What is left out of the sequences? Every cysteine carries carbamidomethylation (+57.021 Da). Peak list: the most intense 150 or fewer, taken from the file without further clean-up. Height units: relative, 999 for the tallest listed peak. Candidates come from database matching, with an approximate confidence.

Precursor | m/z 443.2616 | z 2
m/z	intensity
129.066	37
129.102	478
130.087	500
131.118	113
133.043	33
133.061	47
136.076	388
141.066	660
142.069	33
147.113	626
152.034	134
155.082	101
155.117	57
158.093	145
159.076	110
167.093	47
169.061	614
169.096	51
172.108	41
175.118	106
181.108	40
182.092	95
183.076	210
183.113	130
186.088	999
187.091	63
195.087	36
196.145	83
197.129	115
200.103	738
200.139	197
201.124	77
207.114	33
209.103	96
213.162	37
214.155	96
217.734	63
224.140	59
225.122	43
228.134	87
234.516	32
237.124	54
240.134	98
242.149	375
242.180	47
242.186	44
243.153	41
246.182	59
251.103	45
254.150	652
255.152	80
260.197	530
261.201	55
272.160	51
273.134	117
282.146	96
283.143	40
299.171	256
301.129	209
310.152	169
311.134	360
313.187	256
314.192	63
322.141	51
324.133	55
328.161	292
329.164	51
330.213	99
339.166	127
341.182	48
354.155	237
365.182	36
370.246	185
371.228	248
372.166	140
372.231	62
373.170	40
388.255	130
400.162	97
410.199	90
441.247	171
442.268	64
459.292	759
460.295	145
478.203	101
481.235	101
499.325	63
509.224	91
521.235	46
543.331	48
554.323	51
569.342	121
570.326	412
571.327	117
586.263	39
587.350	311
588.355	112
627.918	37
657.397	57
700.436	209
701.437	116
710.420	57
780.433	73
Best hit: ANLQAQIK
Confidence in the match: very high
Calculated mass: 884.5080 Da; Precursor mass error: +0.8 ppm; Explained intensity: 49%; Bonds covered: 6 of 7; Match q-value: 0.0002; From protein: Small ribosomal subunit protein bS20 (rpsT, B4F2T3); Species: Proteus mirabilis
Ions assigned: 186.09 (b(2)), 459.29 (y(4)), 147.11 (y(1)), 169.06 (b(2)-NH3), 260.20 (y(2)), 130.09 (y(1)-NH3), 129.10 (y(1)-H2O), 570.33 (y(5)-NH3), 587.35 (y(5)), 328.16 (QAQ internal), 299.17 (b(3)), 313.19 (LQA internal), 371.23 (y(3)-NH3), 700.44 (y(6)), 370.25 (y(3)-H2O), 441.25 (LQAQ internal), 158.09 (a(2)), 460.30 (y(4) isotope), 388.26 (y(3)), 571.33 (y(5)-NH3 isotope), 701.44 (y(6) isotope), 588.36 (y(5) isotope), 282.15 (b(3)-NH3), 410.20 (b(4)-NH3), 187.09 (b(2) isotope), 314.19 (LQA internal isotope), 372.23 (y(3)-NH3 isotope), 261.20 (y(2) isotope), 329.16 (QAQ internal isotope), 242.19 (y(2)-H2O)

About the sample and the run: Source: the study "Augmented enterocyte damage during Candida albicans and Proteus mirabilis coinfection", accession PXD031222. Organisms in this study: Candida albicans and Proteus mirabilis HI4320. Sample details: strain: HI4320; medium: KBM cell culture medium; treatment: none (unconditioned medium); time: 5 h. Protein digestion was performed with trypsin. These spectra were measured on Q Exactive HF.